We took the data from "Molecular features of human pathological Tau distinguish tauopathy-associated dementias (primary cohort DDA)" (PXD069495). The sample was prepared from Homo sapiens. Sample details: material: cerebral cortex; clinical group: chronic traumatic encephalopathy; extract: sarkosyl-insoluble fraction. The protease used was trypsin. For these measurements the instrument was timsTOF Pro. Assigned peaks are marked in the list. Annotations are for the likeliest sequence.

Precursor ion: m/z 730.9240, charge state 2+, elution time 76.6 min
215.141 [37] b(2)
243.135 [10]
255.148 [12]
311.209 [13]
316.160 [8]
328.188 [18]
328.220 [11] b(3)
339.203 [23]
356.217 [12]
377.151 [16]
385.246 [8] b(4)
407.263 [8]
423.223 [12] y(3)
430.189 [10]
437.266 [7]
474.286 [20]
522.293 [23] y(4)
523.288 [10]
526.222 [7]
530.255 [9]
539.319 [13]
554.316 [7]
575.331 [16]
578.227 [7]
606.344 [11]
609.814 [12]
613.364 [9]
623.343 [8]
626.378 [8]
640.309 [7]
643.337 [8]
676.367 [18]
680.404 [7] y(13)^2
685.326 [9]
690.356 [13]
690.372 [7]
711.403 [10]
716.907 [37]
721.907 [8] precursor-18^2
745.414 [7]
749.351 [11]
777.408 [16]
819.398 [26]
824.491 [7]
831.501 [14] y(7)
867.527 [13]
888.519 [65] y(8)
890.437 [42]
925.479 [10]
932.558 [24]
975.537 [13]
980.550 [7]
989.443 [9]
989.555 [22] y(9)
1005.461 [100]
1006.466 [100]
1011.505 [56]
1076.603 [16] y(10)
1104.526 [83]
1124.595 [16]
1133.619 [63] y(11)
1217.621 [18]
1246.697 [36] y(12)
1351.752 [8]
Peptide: TILGSTGPVLVFEK (prob. 99%)
Mods: none | Chemical formula: C68H113N15O20 | Share of listed intensity explained: 25% | Cleavages seen: 9 of 13 | Precursor neutral mass: 1459.833 Da